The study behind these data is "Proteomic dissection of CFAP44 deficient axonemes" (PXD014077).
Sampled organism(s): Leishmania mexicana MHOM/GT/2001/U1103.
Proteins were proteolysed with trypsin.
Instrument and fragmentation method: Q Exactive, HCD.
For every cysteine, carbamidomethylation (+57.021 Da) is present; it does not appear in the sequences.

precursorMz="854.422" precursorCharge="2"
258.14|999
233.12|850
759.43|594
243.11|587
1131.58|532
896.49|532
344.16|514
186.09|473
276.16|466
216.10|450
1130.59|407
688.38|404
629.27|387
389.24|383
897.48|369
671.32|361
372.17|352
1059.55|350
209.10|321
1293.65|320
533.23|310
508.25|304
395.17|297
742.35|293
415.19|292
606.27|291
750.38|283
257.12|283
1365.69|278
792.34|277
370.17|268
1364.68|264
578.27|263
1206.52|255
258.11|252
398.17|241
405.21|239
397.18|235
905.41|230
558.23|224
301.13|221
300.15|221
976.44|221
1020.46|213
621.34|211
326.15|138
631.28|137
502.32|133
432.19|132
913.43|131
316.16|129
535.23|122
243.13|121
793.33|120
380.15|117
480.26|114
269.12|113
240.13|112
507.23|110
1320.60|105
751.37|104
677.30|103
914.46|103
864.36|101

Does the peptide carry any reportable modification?
No modification to report.

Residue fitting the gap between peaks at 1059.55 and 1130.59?
With a residue mass of 71.04, alanine (A) matches the gap of 71.04.

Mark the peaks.
276.16: y2 +EK, 389.24: y3 +L, 502.32: y4 +L, 688.38: y6 +GE, 759.43: y7 +A, 896.49: y8 +H, 1059.55: y9 +Y, 1130.59: y10 +A, 1293.65: y11 +Y, 1364.68: y12 +A, 216.10: b3 +TGG, 344.16: b4 +Q, 415.19: b5 +A, 578.27: b6 +Y, 1020.46: b10, 1206.52: b12 +GE, 258.14: y2-H2O, 326.15: b4-H2O, 397.18: b5-H2O, 398.17: b5-NH3, 631.28: b7-H2O, 316.16: a4, 186.09: int. GQ, 209.10: int. HA, 243.11: int. GGQ, 243.13: int. EL, 257.12: int. GQA, 258.11: int. AGE, 300.15: int. GEL, 301.13: int. YH, 372.17: int. AYH, 395.17: int. HAGE, 535.23: int. YAYH, 1365.69: y12 isotope

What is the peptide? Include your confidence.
{"TGGQAYAYHAGELLEK": "99%"}

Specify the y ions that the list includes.
y2, y3, y4, y6, y7, y8, y9, y10, y11 and y12.

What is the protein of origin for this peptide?
Uncharacterized protein (LMXM_22_1280, E9AVW0), residues 66 to 81.

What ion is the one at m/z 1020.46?
Ion: b10. m/z: 1020.46. Corresponds to the first 10 residues (TGGQAYAYHA), charge 1+.

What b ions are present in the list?
b3, b4, b5, b6, b10 and b12.